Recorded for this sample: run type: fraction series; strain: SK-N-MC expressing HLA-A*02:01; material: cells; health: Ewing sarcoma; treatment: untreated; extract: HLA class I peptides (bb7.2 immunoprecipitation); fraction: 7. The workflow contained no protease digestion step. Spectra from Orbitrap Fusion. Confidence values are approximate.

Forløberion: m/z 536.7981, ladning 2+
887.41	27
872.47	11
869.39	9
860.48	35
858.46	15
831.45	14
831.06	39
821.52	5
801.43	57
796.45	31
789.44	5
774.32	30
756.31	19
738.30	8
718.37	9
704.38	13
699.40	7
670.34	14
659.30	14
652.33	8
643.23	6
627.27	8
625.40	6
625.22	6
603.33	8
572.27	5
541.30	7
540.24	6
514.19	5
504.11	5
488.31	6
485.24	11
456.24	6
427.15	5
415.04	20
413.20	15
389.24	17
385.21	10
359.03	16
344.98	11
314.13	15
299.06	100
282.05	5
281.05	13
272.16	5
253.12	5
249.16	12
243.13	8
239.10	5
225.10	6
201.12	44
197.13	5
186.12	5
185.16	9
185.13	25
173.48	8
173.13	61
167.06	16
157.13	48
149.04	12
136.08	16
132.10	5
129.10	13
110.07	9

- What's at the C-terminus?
  It is leucine or isoleucine (L/I).

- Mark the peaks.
  y1 +L at 132.10, y3 +KE at 389.24, y4 +V at 488.31, y5 +D at 603.33, y6 +T at 704.38, y7 +P at 801.43, y8 +A at 872.47, b2 +SL at 201.12, b3 +A at 272.16, y2-H2O at 243.13, a2 at 173.13, int. PTD at 314.13, int. PTDV at 413.20, int. PTDVK at 541.30, int. PTDVKE at 670.34

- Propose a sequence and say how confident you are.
  1. SLAPTDVKEL, high

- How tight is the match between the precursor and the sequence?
  The mass error is +0.4 ppm, as the calculated m/z is 536.7979.